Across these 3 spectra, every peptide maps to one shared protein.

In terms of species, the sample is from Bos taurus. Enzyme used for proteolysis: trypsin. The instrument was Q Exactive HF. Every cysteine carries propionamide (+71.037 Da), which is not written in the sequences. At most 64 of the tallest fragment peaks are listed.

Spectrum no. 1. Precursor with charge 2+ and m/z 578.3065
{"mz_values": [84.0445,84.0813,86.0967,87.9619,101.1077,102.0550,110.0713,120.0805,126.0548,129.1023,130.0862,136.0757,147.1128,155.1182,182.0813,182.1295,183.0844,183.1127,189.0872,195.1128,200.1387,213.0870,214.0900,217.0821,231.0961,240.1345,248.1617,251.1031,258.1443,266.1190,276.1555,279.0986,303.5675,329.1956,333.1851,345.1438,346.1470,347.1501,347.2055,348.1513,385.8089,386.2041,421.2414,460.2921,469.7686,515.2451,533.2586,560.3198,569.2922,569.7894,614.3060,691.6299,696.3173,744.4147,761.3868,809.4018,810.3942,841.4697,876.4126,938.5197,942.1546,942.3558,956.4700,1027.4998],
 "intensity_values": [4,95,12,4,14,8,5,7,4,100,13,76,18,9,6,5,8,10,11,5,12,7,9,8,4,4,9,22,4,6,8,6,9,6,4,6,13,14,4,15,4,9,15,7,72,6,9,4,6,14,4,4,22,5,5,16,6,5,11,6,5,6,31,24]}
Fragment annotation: Imm-E-H2O at 84.0445, Imm-K-NH3 at 84.0813, Imm-L/I at 86.0967, a1 at 101.1077, Imm-E at 102.0550, Imm-F at 120.0805, y1-H2O at 129.1023, y1-NH3 at 130.0862, Imm-Y at 136.0757, y1 at 147.1128, b2-H2O at 182.1295, b2-NH3 at 183.1127, b2 at 200.1387, y2-H2O at 258.1443, y2 at 276.1555, b3-H2O at 329.1956, b3 at 347.2055, y3-H2O at 386.2041, b4 at 460.2921, y4-H2O at 515.2451, y4 at 533.2586, precursor-H2O(2+) at 569.2922, precursor-NH3(2+) at 569.7894, y5 at 696.3173, y6 at 809.4018, y7 at 956.4700, y8 at 1027.4998
Suggested sequence: KAFLYEQEK (high)

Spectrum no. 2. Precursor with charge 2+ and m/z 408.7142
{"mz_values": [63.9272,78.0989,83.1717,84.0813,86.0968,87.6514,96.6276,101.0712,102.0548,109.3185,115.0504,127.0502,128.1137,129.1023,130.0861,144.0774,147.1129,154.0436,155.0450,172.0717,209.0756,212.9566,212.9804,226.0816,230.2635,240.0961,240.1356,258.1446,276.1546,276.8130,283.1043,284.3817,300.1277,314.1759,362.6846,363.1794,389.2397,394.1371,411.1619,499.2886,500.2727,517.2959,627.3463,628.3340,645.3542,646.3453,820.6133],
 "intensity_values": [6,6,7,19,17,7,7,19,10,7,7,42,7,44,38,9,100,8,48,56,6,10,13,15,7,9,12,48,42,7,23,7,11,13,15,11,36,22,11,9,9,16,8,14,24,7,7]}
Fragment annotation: Imm-K-NH3 at 84.0813, Imm-L/I at 86.0968, Imm-Q at 101.0712, Imm-E at 102.0548, y1-H2O at 129.1023, y1-NH3 at 130.0861, a2 at 144.0774, y1 at 147.1129, b2-NH3 at 155.0450, b2 at 172.0717, y2-H2O at 258.1446, y2 at 276.1546, b3-NH3 at 283.1043, b3 at 300.1277, y5-H2O(2+) at 314.1759, y3 at 389.2397, b4-NH3 at 411.1619, y4-H2O at 499.2886, y4-NH3 at 500.2727, y4 at 517.2959, y5-H2O at 627.3463, y5-NH3 at 628.3340, y5 at 645.3542
Suggested sequence: GNQQLEK (high)

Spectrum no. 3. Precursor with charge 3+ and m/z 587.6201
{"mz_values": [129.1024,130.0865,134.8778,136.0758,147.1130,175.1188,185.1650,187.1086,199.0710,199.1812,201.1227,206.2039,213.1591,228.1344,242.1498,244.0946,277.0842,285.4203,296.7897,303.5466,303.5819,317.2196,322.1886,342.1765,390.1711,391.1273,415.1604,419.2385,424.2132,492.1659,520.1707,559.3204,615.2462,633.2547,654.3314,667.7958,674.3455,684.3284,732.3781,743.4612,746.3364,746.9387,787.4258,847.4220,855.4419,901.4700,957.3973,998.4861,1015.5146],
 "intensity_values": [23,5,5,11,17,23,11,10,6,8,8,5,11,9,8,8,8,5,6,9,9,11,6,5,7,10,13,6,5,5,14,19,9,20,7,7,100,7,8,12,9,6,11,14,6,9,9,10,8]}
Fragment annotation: y1-H2O at 129.1024, y1-NH3 at 130.0865, y1 at 147.1130, int. LN at 228.1344, b3 at 244.0946, int. EM[Oxidation] at 277.0842, y3 at 317.2196, int. LNN at 342.1765, int. M[Oxidation]EI at 390.1711, b4 at 391.1273, b5 at 520.1707, y5 at 559.3204, b6-H2O at 615.2462, b6 at 633.2547, y6 at 674.3455, b7 at 746.3364, y7 at 787.4258, y8 at 901.4700, b9-NH3 at 957.3973, y9-NH3 at 998.4861, y9 at 1015.5146
Suggested sequence: GGEM[Oxidation]EILNNIDNQGIK (high)

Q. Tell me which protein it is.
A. IQ motif containing GTPase activating protein 2 (IQGAP2, A0AAA9TLU6).